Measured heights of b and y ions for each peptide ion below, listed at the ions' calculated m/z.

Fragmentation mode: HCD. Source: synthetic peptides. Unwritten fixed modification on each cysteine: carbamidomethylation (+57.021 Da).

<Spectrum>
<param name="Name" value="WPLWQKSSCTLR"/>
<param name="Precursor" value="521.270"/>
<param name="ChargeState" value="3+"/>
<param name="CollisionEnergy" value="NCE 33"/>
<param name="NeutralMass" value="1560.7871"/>
<mz>175.1190 284.1393 288.2030 389.2507 397.2234 426.2238 490.2531 549.2814 583.2928 583.3027 636.3134 639.8348 688.3612 723.3454 851.4404 979.4990 1165.5782</mz>
<i>25.6 3.4 3.1 15.6 17.7 8.7 11.1 22.4 67.7 67.7 32.8 32.4 100.0 86.3 59.6 39.0 17.8</i>
<annotation>"y1" "b2" "y2" "y3" "b3" "y7^2" "y8^2" "y4" "y9^2" "b4" "y5" "y10^2" "y11^2" "y6" "y7" "y8" "y9"</annotation>
</Spectrum>

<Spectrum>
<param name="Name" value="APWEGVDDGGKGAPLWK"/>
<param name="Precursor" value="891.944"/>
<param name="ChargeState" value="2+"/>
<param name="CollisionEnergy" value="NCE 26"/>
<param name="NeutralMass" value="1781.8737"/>
<mz>147.1128 169.0972 333.1921 355.1765 484.2191 541.2405 543.3289 640.3090 650.3383 671.3875 714.8595 755.3359 807.8992 818.8914 856.4255 870.3629 913.5254 1028.5524 1143.5793 1240.5593 1299.6692</mz>
<i>17.3 16.8 42.6 39.3 48.3 19.5 89.8 58.3 38.0 13.0 9.8 78.0 68.0 20.0 51.7 76.5 100.0 96.7 69.5 38.3 40.5</i>
<annotation>"y1" "b2" "y2" "b3" "b4" "b5" "y4" "b6" "y13^2" "y6" "y14^2" "b7" "y15^2" "b16^2" "y16^2" "b8" "y9" "y10" "y11" "b13" "y13"</annotation>
</Spectrum>

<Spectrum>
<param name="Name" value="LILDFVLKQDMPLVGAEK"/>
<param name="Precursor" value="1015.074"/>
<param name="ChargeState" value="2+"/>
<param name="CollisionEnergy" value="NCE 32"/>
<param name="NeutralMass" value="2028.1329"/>
<mz>147.1128 227.1754 276.1554 347.1925 404.2140 455.2864 503.2824 602.3548 701.4232 713.4192 787.9342 844.4597 845.4476 901.9897 959.4866 1087.5452 1185.6877 1215.6401 1316.7283 1328.7242 1427.7926 1689.8881 1802.9720</mz>
<i>46.6 78.4 23.0 29.1 98.1 51.5 45.8 29.0 56.4 79.1 23.6 73.3 22.0 52.8 51.3 100.0 24.5 89.4 39.1 80.9 37.9 16.6 18.0</i>
<annotation>"y1" "b2" "y2" "y3" "y4" "b4" "y5" "b5" "b6" "y7" "y14^2" "y8" "y15^2" "y16^2" "y9" "y10" "b10" "y11" "b11" "y12" "y13" "y15" "y16"</annotation>
</Spectrum>

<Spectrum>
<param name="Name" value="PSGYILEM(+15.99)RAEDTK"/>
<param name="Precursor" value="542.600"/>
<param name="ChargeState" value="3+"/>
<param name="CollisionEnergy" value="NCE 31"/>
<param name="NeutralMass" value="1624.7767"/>
<mz>147.1128 185.0921 242.1135 248.1605 363.1874 405.1768 433.7055 492.2300 498.2267 518.2609 554.7688 567.7842 611.3108 631.3450 689.8190 692.8425 721.3532 740.3428 760.3876 764.8692 866.4036 995.4462 1108.5303</mz>
<i>20.8 24.5 7.5 100.0 4.6 13.9 8.8 2.4 2.7 7.8 8.0 1.9 16.4 3.9 43.0 7.1 37.0 2.3 3.5 74.0 2.0 4.6 5.4</i>
<annotation>"y1" "b2" "b3" "y2" "y3" "b4" "y7^2" "y4" "y8^2" "b5" "y9^2" "b10^2" "y10^2" "b6" "b12^2" "y11^2" "y12^2" "b13^2" "b7" "y13^2" "y7" "y8" "y9"</annotation>
</Spectrum>

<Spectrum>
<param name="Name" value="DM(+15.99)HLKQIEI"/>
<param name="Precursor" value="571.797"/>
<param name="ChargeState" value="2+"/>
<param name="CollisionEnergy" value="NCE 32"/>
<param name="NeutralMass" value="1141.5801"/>
<mz>132.1019 261.1445 263.0696 321.1574 374.2286 385.1867 400.1285 440.7662 441.7287 502.2871 506.2500 513.2126 514.2839 630.3821 641.3076 743.4662 769.3661 882.4502 1011.4928</mz>
<i>65.3 27.6 29.0 5.3 7.8 79.7 94.6 54.7 46.8 6.7 69.2 100.0 7.6 51.1 65.8 25.3 95.6 68.8 32.4</i>
<annotation>"y1" "y2" "b2" "b5^2" "y3" "b6^2" "b3" "y7^2" "b7^2" "y4" "b8^2" "b4" "y8^2" "y5" "b5" "y6" "b6" "b7" "b8"</annotation>
</Spectrum>

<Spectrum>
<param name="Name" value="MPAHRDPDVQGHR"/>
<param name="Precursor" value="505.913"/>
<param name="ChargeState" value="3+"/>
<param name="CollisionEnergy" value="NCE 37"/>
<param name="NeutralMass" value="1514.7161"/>
<mz>175.1190 369.1993 460.7058 497.2579 540.2707 596.3263 608.8001 644.3187 692.8451 711.3533 808.4060 923.4330</mz>
<i>57.3 27.8 8.6 32.3 8.6 60.2 58.4 82.6 100.0 10.5 54.9 9.1</i>
<annotation>"y1" "y3" "b8^2" "y4" "y9^2" "y5" "y10^2" "y11^2" "y12^2" "y6" "y7" "y8"</annotation>
</Spectrum>

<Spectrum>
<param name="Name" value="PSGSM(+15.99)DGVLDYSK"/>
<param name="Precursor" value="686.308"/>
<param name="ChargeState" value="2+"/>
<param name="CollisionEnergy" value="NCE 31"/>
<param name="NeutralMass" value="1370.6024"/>
<mz>147.1128 185.0921 234.1448 242.1135 329.1456 397.2082 476.1810 512.2351 522.2393 565.7554 591.2079 594.2661 625.3192 637.7821 648.2294 724.3876 747.2978 781.4091 860.3818 896.4360 975.4088 1043.4714 1130.5034 1138.4722 1187.5249 1225.5042 1274.5569</mz>
<i>44.8 65.3 80.9 23.2 17.3 100.0 9.9 60.6 10.0 6.7 31.3 5.5 64.3 18.1 5.6 10.4 29.5 56.8 17.3 42.9 50.5 13.3 14.0 7.5 51.9 3.7 60.4</i>
<annotation>"y1" "b2" "y2" "b3" "b4" "y3" "b5" "y4" "y9^2" "y10^2" "b6" "y11^2" "y5" "y12^2" "b7" "y6" "b8" "y7" "b9" "y8" "b10" "y9" "y10" "b11" "y11" "b12" "y12"</annotation>
</Spectrum>

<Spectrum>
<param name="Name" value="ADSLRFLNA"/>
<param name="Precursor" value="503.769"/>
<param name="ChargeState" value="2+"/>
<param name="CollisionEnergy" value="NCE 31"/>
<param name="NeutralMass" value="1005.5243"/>
<mz>187.0713 204.0979 620.3515 690.3569 803.4410 820.4676 935.4945</mz>
<i>60.8 20.1 28.9 28.5 88.5 100.0 36.2</i>
<annotation>"b2" "y2" "y5" "b6" "b7" "y7" "y8"</annotation>
</Spectrum>

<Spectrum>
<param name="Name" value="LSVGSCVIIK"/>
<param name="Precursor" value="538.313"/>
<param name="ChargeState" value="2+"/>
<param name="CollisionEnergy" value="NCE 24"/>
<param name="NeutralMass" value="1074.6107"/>
<mz>147.1128 201.1234 260.1969 300.1918 373.2809 438.2546 481.7706 632.3800 719.4120 776.4335 816.4284 875.5019 962.5339</mz>
<i>20.1 46.6 8.5 4.0 6.8 58.0 4.4 5.2 19.4 100.0 5.5 54.2 33.8</i>
<annotation>"y1" "b2" "y2" "b3" "y3" "y8^2" "y9^2" "y5" "y6" "y7" "b8" "y8" "y9"</annotation>
</Spectrum>

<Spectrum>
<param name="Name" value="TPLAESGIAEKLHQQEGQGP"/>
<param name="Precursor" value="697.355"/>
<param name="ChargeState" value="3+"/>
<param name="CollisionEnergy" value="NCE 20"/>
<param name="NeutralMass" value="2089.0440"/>
<mz>116.0706 173.0921 199.1077 599.3035 674.3670 738.3963 746.3812 789.8972 802.4255 854.4185 866.9468 889.9370 895.4576 946.4791 959.4869 987.9976</mz>
<i>8.7 23.0 37.6 3.8 3.1 2.5 2.5 2.7 2.6 6.5 3.4 9.6 7.1 100.0 23.1 12.0</i>
<annotation>"y1" "y2" "b2" "b6" "b13^2" "b14^2" "y14^2" "y15^2" "b15^2" "y16^2" "b16^2" "y17^2" "b17^2" "y18^2" "b18^2" "b19^2"</annotation>
</Spectrum>

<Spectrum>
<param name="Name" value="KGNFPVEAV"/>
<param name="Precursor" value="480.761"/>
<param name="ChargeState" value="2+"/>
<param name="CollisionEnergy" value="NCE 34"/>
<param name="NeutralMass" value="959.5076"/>
<mz>118.0863 189.1234 272.6476 318.1660 322.1818 386.7030 447.2350 514.2871 544.2878 643.3562 772.3988 843.4359</mz>
<i>100.0 74.3 21.4 3.8 3.7 3.1 72.8 6.3 18.3 62.9 91.0 34.7</i>
<annotation>"y1" "y2" "b5^2" "y3" "b6^2" "b7^2" "b4" "y5" "b5" "b6" "b7" "b8"</annotation>
</Spectrum>

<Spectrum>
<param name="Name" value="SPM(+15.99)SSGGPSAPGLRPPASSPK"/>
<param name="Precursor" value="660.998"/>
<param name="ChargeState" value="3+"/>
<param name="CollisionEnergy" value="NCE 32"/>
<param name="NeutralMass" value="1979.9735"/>
<mz>147.1128 185.0921 244.1656 331.1976 332.1275 419.1595 553.8195 589.3380 632.8541 681.3804 683.3723 709.8912 738.4019 781.9179 825.4339 898.9516 1106.6317</mz>
<i>24.8 30.1 58.0 6.5 18.4 12.7 39.6 12.7 7.7 51.7 17.3 32.9 81.9 71.7 100.0 34.7 53.5</i>
<annotation>"y1" "b2" "y2" "y3" "b3" "b4" "y11^2" "y12^2" "y13^2" "y14^2" "y7" "y15^2" "y16^2" "y17^2" "y18^2" "y19^2" "y11"</annotation>
</Spectrum>